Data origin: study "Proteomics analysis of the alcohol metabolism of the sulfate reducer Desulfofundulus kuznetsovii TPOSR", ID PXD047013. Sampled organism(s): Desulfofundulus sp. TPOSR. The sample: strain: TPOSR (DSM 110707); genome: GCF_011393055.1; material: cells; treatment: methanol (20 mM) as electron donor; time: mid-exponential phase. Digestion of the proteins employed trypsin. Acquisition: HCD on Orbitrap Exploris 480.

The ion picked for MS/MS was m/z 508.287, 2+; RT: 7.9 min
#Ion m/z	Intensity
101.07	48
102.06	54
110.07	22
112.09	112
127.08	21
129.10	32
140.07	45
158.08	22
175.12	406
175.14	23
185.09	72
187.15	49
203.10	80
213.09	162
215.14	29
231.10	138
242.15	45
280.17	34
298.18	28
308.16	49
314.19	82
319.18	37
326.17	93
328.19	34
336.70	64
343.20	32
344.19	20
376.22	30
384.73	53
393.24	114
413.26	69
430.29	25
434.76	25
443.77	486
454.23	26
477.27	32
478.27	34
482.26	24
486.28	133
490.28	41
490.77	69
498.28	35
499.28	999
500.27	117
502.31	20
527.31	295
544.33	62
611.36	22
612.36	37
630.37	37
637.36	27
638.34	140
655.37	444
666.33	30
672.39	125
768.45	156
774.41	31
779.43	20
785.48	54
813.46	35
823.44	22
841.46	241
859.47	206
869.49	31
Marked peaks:
Imm-Q 101.07
a1 102.06
Imm-R-NH3 112.09
y1 175.12
int TI-CO 187.15
a2 203.10
b2-H2O 213.09
int TI 215.14
b2 231.10
int IQ 242.15
y2-NH3 314.19
b3-H2O 326.17
y5-NH3²⁺ 328.19
y5²⁺ 336.70
int TIQ 343.20
b3 344.19
y6-NH3²⁺ 384.73
y6²⁺ 393.24
y3-NH3 413.26
y3 430.29
y7-H2O²⁺ 434.76
y7²⁺ 443.77
b4-H2O 454.23
int QNVR 498.28
prec-H2O²⁺ 499.28
y4-NH3 527.31
y4 544.33
y5-NH3 655.37
y5 672.39
y6-NH3 768.45
y6 785.48
a7 813.46
b7-H2O 823.44
b7 841.46
y7-NH3 869.49
Best candidate: ETIQNVRR
Confidence in the match: very high, 99%
Chemical formula: C41H74N16O14 | Monoisotopic mass: 1014.5570 Da | Matched intensity: 77% | Cleavages seen: 6 of 7 | Neutral mass: 1014.559 Da | Order taken from the database: V6-R7